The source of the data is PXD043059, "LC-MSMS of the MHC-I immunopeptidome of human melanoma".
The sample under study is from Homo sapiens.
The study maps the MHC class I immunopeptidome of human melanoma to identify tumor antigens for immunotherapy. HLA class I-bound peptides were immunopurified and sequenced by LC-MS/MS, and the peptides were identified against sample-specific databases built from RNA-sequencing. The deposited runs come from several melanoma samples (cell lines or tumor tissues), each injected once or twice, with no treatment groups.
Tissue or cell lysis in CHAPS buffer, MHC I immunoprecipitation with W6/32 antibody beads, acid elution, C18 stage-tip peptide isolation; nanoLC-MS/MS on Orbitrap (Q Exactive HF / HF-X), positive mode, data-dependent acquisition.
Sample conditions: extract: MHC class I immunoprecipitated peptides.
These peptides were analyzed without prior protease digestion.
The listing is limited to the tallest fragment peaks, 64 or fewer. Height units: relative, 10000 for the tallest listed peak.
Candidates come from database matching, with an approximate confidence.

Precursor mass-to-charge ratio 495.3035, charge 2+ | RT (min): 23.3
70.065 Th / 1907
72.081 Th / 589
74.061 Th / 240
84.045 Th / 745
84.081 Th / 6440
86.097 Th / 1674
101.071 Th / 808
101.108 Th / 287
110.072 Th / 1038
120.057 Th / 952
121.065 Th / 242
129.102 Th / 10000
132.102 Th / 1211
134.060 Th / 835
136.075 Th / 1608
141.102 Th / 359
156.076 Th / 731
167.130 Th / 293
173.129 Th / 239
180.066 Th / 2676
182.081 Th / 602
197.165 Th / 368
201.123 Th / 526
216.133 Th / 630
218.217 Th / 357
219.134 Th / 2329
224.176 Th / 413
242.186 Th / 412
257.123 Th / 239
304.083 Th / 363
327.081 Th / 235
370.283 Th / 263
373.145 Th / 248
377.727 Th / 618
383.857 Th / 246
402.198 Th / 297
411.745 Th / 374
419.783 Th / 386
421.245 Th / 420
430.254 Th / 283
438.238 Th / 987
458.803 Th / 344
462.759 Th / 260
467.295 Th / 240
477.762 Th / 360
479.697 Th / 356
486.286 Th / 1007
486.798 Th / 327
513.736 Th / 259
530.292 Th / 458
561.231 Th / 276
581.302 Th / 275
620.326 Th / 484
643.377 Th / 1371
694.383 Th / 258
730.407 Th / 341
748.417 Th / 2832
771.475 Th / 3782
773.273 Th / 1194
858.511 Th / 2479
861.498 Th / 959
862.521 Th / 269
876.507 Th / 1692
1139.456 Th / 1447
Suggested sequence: KLKDASKSL - 99%
Chemical formula: C43H80N12O14
Precursor mass error: +0.8 ppm
Bonds covered: 6 of 8
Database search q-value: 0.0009
Protein: COMM domain-containing protein 3 (COMMD3, Q9UBI1)
Precursor neutral mass: 988.592 Da
Annotated peaks: Imm-K-NH3 84.081, Imm-L/I 86.097, a1 101.108, y1 132.102, y2-H2O 201.123, y2 219.134, b2-H2O 224.176, b2 242.186, b3 370.283, b7-NH3 2+ 377.727, internal KDAS 402.198, b8-NH3 2+ 421.245, b4-H2O 467.295, precursor-NH3 2+ 486.798, y6 620.326, b6 643.377, y7-H2O 730.407, y7 748.417, b7 771.475, b8 858.511, y8 861.498